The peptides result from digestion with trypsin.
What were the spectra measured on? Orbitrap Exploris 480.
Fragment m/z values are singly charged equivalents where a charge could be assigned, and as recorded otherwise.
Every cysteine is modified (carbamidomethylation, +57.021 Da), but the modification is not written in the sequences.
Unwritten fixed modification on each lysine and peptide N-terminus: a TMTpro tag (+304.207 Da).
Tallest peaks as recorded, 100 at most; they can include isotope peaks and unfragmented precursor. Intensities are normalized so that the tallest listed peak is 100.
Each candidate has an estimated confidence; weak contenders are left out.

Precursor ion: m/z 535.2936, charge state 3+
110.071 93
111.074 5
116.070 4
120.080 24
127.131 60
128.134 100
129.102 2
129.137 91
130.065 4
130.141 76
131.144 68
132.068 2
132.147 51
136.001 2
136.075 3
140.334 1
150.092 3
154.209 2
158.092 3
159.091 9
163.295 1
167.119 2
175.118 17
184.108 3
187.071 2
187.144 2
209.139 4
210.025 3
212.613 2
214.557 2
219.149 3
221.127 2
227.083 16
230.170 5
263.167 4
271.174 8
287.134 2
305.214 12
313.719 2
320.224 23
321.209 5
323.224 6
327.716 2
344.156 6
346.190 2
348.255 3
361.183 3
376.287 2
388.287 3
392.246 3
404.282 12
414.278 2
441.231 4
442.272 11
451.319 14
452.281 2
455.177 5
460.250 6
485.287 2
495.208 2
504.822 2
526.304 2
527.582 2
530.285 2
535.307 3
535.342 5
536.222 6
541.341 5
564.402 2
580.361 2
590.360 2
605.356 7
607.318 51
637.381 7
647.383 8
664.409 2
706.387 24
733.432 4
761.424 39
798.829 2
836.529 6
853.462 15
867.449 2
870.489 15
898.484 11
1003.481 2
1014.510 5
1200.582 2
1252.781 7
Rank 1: VWGNHVFVGER
Certainty: very strong, 99%
Mods: only the fixed ones
Calculated monoisotopic mass: 1602.8592 Da
Mass error: -0.1 ppm
Share of listed intensity explained: 77%
Neutral mass: 1602.859 Da
Residues the ladder does not order: G9-E10
Annotated peaks: 128.134 reporter ion, 110.071 imm(H), 129.137 reporter ion, 130.141 reporter ion, 131.144 reporter ion, 127.131 reporter ion, 607.318 y_5, 132.147 reporter ion, 761.424 b_4, 120.080 imm(F), 706.387 y_6, 175.118 y_1, 870.489 a_5, 404.282 b_1, 305.214 tag ion, 898.484 b_5, 159.091 imm(W), 647.383 b_3, 344.156 y_3-NH3, 460.250 y_4, 111.074 imm(H) iso1, 1014.510 y_9, 441.231 b_5-NH3 2+, 733.432 a_4, 158.092 y_1-NH3, 361.183 y_3, 376.287 a_1, 1200.582 y_10, 187.071 int. GE, 495.208 int. WGNH, 590.360 b_2, 287.134 y_2-NH3